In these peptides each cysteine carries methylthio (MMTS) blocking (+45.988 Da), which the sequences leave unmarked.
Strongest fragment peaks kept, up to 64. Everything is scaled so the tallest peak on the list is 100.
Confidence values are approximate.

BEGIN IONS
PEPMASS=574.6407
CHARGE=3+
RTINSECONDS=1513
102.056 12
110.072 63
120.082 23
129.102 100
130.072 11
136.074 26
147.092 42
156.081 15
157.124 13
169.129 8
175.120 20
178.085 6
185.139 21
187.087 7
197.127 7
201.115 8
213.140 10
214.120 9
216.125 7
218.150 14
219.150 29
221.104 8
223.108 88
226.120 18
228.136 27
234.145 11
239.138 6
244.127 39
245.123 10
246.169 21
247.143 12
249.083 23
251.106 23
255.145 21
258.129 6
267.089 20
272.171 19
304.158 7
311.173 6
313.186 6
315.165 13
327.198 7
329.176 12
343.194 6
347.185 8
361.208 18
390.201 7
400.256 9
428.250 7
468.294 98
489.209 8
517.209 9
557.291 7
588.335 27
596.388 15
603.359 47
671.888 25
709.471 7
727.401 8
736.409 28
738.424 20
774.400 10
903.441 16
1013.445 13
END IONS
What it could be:
1) SYEHPRNELKPVPR | 0.99
PTMs: none
Elemental formula: C76H120N24O22
Calculated mass: 1720.9009 Da
Error: -0.4 ppm
Explained intensity: 45%
Backbone bonds with an ion: 8 of 13
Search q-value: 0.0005
From protein: DUF3700 domain-containing protein (KY290_011895, A0ABQ7W1Y2)
Location: 200-213
Measured neutral mass: 1720.900 Da
Marked peaks: Imm-E 102.06 | Imm-H 110.07 | Imm-Y 136.07 | y1 175.12 | internal PV 197.13 | a2 223.11 | b2 251.11 | y2-17 255.15 | y2 272.17 | y4 468.29 | a4 489.21 | b4 517.21 | y5 596.39 | y10^2 603.36 | y11^2 671.89 | y6 709.47 | y12-18^2 727.40 | y12^2 736.41 | internal PRNELK 738.42 | b13^2 774.40 | b8 1013.45

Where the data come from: The biological material was derived from Solanum tuberosum. The sample: material: tuber tissue. Enzyme used for proteolysis: trypsin. Analysis was carried out on Q Exactive.